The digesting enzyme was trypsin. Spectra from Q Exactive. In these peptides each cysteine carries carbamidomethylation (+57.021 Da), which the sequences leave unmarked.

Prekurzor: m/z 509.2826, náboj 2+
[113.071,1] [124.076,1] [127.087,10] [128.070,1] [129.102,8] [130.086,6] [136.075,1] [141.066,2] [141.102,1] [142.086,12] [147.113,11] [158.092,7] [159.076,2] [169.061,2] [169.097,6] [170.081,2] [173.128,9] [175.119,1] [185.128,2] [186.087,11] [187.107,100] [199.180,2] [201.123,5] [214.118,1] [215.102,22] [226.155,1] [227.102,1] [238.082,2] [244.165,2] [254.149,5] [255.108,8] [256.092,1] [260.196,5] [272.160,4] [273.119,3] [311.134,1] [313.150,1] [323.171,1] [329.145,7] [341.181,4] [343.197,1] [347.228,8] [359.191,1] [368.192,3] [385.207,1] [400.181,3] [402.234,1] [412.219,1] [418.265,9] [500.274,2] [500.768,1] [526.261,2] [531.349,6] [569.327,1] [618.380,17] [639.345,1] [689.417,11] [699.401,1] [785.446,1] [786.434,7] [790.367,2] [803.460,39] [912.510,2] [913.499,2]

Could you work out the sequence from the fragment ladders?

The precursor ion (m/z 509.2826, charge 2+) has a neutral mass of 1016.551 Da.

y ladder (C-terminus first), start = water + proton (19.018):
y1 147.113: +128.095 = K
y2 260.196: +113.083 = L/I
y3 347.228: +87.032 = S
y4 418.265: +71.037 = A
y5 531.349: +113.084 = L/I
y6 618.380: +87.031 = S
y7 689.417: +71.037 = A
y8 803.460: +114.043 = N
From the end of the y ladder to the whole peptide (MH+): 214.10 = a gap, perhaps D + V

b ladder from the N-terminus, baseline proton = 1.007:
b2 215.102: +214.095 = a gap, perhaps D + V
b3 329.145: +114.043 = N
b4 400.181: +71.036 = A

From these steps alone: {214.095}NASLASLK. L is written for L/I.

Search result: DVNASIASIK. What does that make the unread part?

- DV: calculated 214.095, observed 214.095
Calculated mass 1016.550 Da; observed 1016.551 Da.

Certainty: high
Assignments:
y1-18	129.102
y1-17	130.086
int. AS-18	141.066
y1	147.113
int. NA-28	158.092
int. AS	159.076
int. SI-28	173.128
int. IA	185.128
int. NA	186.087
a2	187.107
int. SI	201.123
int. VN	214.118
b2	215.102
int. ASI-18	254.149
int. NAS-18	255.108
y2	260.196
int. ASI	272.160
int. NAS	273.119
b3-18	311.134
b3	329.145
int. ASIA	343.197
y3	347.228
int. SIAS	359.191
b4	400.181
y8^2	402.234
y4	418.265
prec-18^2	500.274
prec-17^2	500.768
y5	531.349
y6	618.380
y7	689.417
y8-18	785.446
y8-17	786.434
y8	803.460